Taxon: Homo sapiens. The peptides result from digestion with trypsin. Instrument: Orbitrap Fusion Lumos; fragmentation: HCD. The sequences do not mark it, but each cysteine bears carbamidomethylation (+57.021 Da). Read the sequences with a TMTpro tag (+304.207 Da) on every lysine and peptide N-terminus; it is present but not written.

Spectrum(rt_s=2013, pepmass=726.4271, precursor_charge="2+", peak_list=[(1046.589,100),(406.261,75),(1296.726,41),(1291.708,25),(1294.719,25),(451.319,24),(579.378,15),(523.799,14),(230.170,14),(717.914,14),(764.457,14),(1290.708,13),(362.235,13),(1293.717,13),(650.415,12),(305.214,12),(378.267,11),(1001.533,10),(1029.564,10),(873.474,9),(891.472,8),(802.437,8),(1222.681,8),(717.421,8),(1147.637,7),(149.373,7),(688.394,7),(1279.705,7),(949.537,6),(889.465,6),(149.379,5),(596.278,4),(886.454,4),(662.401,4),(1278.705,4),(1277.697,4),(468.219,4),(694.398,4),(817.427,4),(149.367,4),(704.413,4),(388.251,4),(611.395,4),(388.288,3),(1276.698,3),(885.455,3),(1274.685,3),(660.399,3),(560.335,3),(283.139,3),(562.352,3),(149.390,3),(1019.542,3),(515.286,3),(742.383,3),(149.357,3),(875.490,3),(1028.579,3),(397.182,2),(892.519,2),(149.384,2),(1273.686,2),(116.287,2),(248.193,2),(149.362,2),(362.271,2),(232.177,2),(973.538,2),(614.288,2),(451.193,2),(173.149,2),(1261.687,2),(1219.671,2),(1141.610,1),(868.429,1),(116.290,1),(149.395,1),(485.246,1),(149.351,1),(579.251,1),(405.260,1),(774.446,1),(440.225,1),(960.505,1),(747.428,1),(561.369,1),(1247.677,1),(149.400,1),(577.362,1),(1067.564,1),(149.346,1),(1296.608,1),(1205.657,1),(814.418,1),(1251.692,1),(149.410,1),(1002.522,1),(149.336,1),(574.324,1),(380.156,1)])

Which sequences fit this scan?
TPGQNAQK
Conf.: confident

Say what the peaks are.
283.139 (internal-PGQ); 305.214 (intact tag); 378.267 (a1+); 397.182 (internal-PGQN); 406.261 (b1+); 451.319 (y1+); 468.219 (internal-PGQNA); 515.286 (y7-NH3++); 523.799 (y7++); 560.335 (b3+); 561.369 (y2-H2O+); 562.352 (y2-NH3+); 579.378 (y2+); 596.278 (internal-PGQNAQ); 650.415 (y3+); 660.399 (a4+); 688.394 (b4+); 717.421 (precursor-H2O++); 717.914 (precursor-NH3++); 747.428 (y4-NH3+); 764.457 (y4+); 774.446 (a5+); 802.437 (b5+); 873.474 (b6+); 875.490 (y5-NH3+); 892.519 (y5+); 949.537 (y6+); 973.538 (a7+); 1001.533 (b7+); 1029.564 (y7-NH3+); 1046.589 (y7+)

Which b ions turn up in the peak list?
b1, b3, b4, b5, b6 and b7.

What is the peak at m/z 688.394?
That peak, m/z 688.394, is b4+: the first 4 residues (TPGQ), charge 1+.

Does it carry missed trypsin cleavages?
There are none.

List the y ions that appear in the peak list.
y1, y2, y3, y4, y5, y6 and y7.